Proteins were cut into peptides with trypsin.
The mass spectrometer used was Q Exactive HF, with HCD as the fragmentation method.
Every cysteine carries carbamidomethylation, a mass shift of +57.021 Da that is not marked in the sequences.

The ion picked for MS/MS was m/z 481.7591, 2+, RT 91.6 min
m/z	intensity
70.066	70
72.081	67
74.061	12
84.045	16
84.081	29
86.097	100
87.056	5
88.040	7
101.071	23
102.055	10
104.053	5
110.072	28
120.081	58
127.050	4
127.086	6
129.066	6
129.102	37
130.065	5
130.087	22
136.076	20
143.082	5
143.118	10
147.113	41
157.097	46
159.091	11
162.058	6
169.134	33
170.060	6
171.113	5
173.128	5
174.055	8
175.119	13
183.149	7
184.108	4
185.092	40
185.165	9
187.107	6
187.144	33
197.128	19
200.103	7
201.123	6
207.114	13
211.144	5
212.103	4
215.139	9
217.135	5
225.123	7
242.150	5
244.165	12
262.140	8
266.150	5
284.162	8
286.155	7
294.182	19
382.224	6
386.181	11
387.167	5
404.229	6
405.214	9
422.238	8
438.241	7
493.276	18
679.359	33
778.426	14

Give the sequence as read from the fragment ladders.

With a charge of 2+, the precursor at m/z 481.7591 amounts to 961.504 Da as a neutral molecule.

y series, read from the C-terminus, starting from water plus a proton (19.018):
y1 147.113: +128.095 = K
y2 294.182: +147.069 = F
y3 422.238: +128.056 = Q
y4 493.276: +71.038 = A
y5 679.359: +186.083 = W
y6 778.426: +99.067 = V
From the last y ion to the intact peptide (MH+): 184.08 = a gap, perhaps P + S

b series, reading in from the N-terminus, initial value a proton (1.007):
b2 185.092: +184.085 = a gap, perhaps P + S
b3 284.162: +99.070 = V

That gives [gap 184.085]VWAQFK; these steps do not settle the rest.

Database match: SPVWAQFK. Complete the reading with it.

Gap 184.085 -> SP (184.085)
Whole peptide: calculated 961.502 Da, measured 961.504.

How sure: secure
Matched peaks: 147.113 [y1], 294.182 [y2], 422.238 [y3], 493.276 [y4], 679.359 [y5], 778.426 [y6], 438.241 [y7 2+], 185.092 [b2], 284.162 [b3], 129.102 [y1-H2O], 130.087 [y1-NH3], 404.229 [y3-H2O], 405.214 [y3-NH3], 266.150 [b3-H2O], 157.097 [a2], 169.134 [PV-CO internal], 197.128 [PV internal], 200.103 [AQ internal], 286.155 [VW internal], 386.181 [WAQ internal], 70.066 [immonium P], 72.081 [immonium V], 84.045 [immonium Q-NH3], 84.081 [immonium K-NH3], 101.071 [immonium Q], 120.081 [immonium F], 159.091 [immonium W]